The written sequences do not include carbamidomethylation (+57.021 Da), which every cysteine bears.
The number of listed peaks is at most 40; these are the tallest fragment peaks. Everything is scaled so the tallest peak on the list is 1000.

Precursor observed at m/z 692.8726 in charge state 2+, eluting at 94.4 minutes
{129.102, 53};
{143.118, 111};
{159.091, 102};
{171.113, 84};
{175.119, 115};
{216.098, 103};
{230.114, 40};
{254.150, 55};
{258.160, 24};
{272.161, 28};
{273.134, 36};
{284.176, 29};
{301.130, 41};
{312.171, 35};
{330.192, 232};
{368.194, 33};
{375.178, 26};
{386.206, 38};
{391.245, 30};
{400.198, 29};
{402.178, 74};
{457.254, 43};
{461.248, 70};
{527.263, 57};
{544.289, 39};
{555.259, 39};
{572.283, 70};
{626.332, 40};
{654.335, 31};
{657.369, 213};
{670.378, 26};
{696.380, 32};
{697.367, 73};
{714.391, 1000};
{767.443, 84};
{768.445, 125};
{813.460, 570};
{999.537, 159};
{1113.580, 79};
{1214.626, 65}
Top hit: AVTNWVGPVGTGAR
Conf.: 99%
Modifications: none
Chemical formula: C61H97N19O18
Calculated monoisotopic mass: 1383.7259 Da
Precursor mass error: +3.4 ppm
Matched intensity: 80%
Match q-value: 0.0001
Species: Mycobacterium tuberculosis
Fragment annotation:
{129.102, 53} = n/a;
{143.118, 111} = a2;
{159.091, 102} = imm(W);
{171.113, 84} = b2;
{175.119, 115} = y1;
{216.098, 103} = TN internal;
{230.114, 40} = TGA internal;
{254.150, 55} = b3-H2O;
{258.160, 24} = n/a;
{272.161, 28} = b3;
{273.134, 36} = NW-CO internal;
{284.176, 29} = n/a;
{301.130, 41} = NW internal;
{312.171, 35} = n/a;
{330.192, 232} = n/a;
{368.194, 33} = b4-H2O;
{375.178, 26} = n/a;
{386.206, 38} = b4;
{391.245, 30} = n/a;
{400.198, 29} = NWV internal;
{402.178, 74} = TNW internal;
{457.254, 43} = n/a;
{461.248, 70} = y5;
{527.263, 57} = n/a;
{544.289, 39} = a5;
{555.259, 39} = b5-NH3;
{572.283, 70} = b5;
{626.332, 40} = n/a;
{654.335, 31} = n/a;
{657.369, 213} = y7;
{670.378, 26} = n/a;
{696.380, 32} = y8-H2O;
{697.367, 73} = y8-NH3;
{714.391, 1000} = y8;
{767.443, 84} = n/a;
{768.445, 125} = n/a;
{813.460, 570} = y9;
{999.537, 159} = y10;
{1113.580, 79} = y11;
{1214.626, 65} = y12

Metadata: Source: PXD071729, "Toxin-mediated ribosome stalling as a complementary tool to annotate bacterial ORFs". The sample comes from Mycobacterium tuberculosis H37Rv. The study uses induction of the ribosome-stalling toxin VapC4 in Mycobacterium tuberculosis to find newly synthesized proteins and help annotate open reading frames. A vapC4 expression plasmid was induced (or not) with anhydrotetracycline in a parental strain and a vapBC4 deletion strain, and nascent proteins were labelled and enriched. Digestion of the proteins employed trypsin. Acquisition was done on Orbitrap Eclipse.